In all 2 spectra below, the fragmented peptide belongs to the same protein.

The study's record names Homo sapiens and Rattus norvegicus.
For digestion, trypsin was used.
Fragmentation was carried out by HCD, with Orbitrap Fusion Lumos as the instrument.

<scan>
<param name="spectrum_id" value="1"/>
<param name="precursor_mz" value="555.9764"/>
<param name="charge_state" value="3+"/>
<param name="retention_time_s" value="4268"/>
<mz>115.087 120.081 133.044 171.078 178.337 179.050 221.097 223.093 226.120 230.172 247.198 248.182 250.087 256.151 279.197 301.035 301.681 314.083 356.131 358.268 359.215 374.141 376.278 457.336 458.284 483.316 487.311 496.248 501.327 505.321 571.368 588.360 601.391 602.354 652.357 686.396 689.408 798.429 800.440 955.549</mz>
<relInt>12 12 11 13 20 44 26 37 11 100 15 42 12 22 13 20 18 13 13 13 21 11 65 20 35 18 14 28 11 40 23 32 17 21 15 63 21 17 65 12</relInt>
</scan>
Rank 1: [TMT6plex]-Q[Deamidated]VLDNLTM[Oxidation]EK[TMT6plex]
Assignment confidence: 99%
Explained peaks: 230.172: cleaved tag | 376.278: y1 | 800.440: b5 | 686.396: b4 | 505.321: y2 | 458.284: b2 | 588.360: y3-CH4SO | 571.368: b3 | 359.215: b1 | 689.408: y4-CH4SO | 652.357: y3 | 487.311: y2-H2O | 358.268: y1-H2O

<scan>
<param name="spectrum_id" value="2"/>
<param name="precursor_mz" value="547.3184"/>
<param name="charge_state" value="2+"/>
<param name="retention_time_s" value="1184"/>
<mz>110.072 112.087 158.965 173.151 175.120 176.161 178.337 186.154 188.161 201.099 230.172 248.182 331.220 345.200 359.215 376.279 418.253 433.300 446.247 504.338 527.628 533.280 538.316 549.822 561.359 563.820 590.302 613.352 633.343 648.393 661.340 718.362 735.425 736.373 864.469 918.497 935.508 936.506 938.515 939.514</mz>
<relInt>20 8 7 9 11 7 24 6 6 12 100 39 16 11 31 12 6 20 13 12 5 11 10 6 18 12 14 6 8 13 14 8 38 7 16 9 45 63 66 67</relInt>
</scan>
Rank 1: [TMT6plex]-ESSGAGK[TMT6plex]
Assignment confidence: 99%
Explained peaks: 230.172: cleaved tag | 735.425: y6 | 359.215: b1 | 433.300: y2 | 561.359: y4 | 331.220: a1 | 590.302: b4 | 661.340: b5 | 648.393: y5 | 446.247: b2 | 376.279: y1 | 504.338: y3 | 533.280: b3 | 538.316: p-H2O^2 | 633.343: a5 | 718.362: b6 | 418.253: a2

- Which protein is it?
  Keratin, type I cytoskeletal 9 (KRT9, P35527, Homo sapiens).

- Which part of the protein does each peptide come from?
  QVLDNLTMEK (262-271), ESSGAGK (466-472).

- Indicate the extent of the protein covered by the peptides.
  3%, that is 17 of 623 residues.